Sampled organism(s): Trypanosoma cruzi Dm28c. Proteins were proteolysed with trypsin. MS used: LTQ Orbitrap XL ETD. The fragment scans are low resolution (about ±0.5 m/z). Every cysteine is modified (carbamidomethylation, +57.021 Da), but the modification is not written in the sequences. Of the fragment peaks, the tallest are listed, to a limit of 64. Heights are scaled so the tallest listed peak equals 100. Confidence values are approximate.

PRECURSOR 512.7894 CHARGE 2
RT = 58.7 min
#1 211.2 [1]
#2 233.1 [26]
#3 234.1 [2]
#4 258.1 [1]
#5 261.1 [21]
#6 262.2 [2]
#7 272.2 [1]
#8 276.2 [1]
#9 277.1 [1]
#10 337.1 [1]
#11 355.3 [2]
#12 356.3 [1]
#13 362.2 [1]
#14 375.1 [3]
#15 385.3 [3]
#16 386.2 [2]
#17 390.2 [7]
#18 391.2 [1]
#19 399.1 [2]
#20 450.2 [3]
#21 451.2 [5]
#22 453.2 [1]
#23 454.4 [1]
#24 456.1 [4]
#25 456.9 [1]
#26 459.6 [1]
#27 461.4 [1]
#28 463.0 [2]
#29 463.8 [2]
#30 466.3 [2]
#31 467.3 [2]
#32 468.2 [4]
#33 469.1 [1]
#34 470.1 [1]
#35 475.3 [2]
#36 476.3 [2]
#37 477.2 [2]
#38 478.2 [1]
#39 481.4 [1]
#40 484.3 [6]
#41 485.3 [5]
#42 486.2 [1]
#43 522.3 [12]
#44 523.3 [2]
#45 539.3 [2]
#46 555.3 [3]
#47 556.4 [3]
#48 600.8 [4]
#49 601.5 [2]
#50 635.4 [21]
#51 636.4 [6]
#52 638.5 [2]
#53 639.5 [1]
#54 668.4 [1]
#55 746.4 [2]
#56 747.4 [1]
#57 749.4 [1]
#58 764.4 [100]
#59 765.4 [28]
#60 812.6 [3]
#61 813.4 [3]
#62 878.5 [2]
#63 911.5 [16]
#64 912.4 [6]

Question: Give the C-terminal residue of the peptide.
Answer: It is lysine (K).

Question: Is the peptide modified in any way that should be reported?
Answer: No modifications to list.

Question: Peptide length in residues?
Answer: Its length is 8 residues.

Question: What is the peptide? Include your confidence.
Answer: IFEIFVEK, secure, 99%

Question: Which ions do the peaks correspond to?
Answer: 233.1: a2+, 261.1: b2+, 375.1: y3+, 390.2: b3+, 391.2: b3+ isotope, 522.3: y4+, 523.3: y4+ isotope, 635.4: y5+, 636.4: y5+ isotope, 746.4: y6-H2O+, 764.4: y6+, 765.4: y6+ isotope, 911.5: y7+, 912.4: y7+ isotope

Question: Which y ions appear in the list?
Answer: y3, y4, y5, y6 and y7.

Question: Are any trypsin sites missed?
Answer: Count: 0.

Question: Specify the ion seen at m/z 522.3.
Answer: The signal at m/z 522.3 is annotated y4+: the last 4 residues (FVEK), charge 1+.

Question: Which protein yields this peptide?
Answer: Heat shock protein DNAJ (TCDM_08977, V5BFK5), residues 206 to 213.